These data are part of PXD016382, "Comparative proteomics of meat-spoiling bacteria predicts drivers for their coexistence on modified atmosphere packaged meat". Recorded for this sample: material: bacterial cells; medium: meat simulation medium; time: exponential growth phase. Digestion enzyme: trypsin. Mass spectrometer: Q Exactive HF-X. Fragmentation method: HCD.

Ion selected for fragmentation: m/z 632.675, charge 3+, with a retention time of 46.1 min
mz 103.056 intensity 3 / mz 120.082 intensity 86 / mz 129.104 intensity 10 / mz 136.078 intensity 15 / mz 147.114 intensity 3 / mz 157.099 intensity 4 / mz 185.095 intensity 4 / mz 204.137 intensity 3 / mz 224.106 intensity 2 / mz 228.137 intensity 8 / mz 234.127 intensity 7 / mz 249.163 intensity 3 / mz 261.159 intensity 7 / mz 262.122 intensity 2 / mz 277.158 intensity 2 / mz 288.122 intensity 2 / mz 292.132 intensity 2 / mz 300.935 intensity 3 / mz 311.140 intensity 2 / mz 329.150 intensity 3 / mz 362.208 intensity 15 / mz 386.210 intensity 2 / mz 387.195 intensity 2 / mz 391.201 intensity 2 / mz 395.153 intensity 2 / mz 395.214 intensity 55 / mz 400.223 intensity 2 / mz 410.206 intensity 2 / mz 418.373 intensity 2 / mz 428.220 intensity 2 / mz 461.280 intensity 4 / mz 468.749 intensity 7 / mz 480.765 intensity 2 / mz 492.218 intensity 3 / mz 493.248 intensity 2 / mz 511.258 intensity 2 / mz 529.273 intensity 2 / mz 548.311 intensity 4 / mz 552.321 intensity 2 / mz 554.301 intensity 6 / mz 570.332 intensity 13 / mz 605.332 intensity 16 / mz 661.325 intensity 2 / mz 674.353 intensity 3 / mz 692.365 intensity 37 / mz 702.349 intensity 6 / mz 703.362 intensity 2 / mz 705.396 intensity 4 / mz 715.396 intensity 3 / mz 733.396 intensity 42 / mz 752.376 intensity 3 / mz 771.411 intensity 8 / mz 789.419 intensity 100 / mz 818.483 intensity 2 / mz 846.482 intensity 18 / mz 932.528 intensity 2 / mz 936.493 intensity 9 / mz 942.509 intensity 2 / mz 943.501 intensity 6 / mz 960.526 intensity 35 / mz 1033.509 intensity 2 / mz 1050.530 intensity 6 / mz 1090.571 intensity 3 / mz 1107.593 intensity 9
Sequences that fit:
1. KLAEGAYINFPSGSVTGGK (99%)
Monoisotopic mass: 1894.9789 Da | Explained intensity: 91% | Bonds covered: 13 of 18 | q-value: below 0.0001 | Species: Leuconostoc gelidum | Precursor neutral mass: 1895.003 Da | Order taken from the database: K1-A6
Marked peaks: 120.082 imm(F), 129.104 y1-H2O, 136.078 imm(Y), 147.114 y1, 157.099 PS-CO internal, 185.095 PS internal, 204.137 y2, 228.137 IN internal, 234.127 NF-CO internal, 261.159 y3, 262.122 NF internal, 277.158 b6-NH3++, 292.132 GAY internal, 329.150 AEGA internal, 362.208 y4, 386.210 y9-H2O++, 391.201 YIN internal, 395.214 y9++, 428.220 PSGSV internal, 461.280 y5, 468.749 y10++, 480.765 b9++, 548.311 y6, 552.321 b6-H2O, 554.301 b10++, 570.332 b6, 605.332 y7, 674.353 y8-H2O, 692.365 y8, 733.396 b7, 771.411 y9-H2O, 789.419 y9, 818.483 a8, 846.482 b8, 932.528 a9, 936.493 y10, 942.509 b9-H2O, 943.501 b9-NH3, 960.526 b9, 1033.509 y11-NH3, 1050.530 y11, 1090.571 b10-NH3, 1107.593 b10